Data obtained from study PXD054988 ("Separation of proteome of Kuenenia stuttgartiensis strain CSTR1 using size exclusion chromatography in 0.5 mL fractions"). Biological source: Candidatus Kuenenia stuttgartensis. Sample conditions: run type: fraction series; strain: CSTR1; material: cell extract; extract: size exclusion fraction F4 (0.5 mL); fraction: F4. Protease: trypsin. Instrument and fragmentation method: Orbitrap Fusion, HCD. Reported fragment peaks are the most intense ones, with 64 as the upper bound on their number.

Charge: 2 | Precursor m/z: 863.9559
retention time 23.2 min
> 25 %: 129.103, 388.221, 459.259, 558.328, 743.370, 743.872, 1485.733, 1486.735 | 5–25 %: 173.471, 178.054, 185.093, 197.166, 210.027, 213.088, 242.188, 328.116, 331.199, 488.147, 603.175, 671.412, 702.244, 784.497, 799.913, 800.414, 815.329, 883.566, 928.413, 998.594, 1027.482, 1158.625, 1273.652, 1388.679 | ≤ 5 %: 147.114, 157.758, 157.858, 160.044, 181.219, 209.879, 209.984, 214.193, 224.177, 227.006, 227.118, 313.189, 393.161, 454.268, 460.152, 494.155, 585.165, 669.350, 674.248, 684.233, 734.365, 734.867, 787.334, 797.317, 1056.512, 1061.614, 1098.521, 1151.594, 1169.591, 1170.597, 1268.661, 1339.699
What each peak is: y1-H2O (129.103) | y1 (147.114) | int PS (185.093) | int PD (213.088) | a2 (214.193) | b2-H2O (224.177) | b2 (242.188) | y3-H2O (313.189) | int PDD (328.116) | y3 (331.199) | y4 (388.221) | b4 (454.268) | y5 (459.259) | int PDDC(+57.02) (488.147) | y6 (558.328) | int PDDC(+57.02)D (603.175) | y7 (671.412) | int PDDC(+57.02)DV (702.244) | y14-H2O^2 (734.365) | y14-H2O^2+i (734.867) | y14^2 (743.370) | y14^2+i (743.872) | y8 (784.497) | y15^2 (799.913) | y15^2+i (800.414) | y9 (883.566) | y10 (998.594) | b9 (1056.512) | y11 (1158.625) | b10 (1169.591) | b10+i (1170.597) | b11 (1268.661) | y12 (1273.652) | b12 (1339.699) | y13 (1388.679) | y14 (1485.733) | y14+i (1486.735)
Assignment: KIPDDC(+57.02)DVLIVAGPSK
Posterior probability: 0.99
Chemical formula: C75H127N19O25S
Share of listed intensity explained: 83%
Neutral mass: 1725.897 Da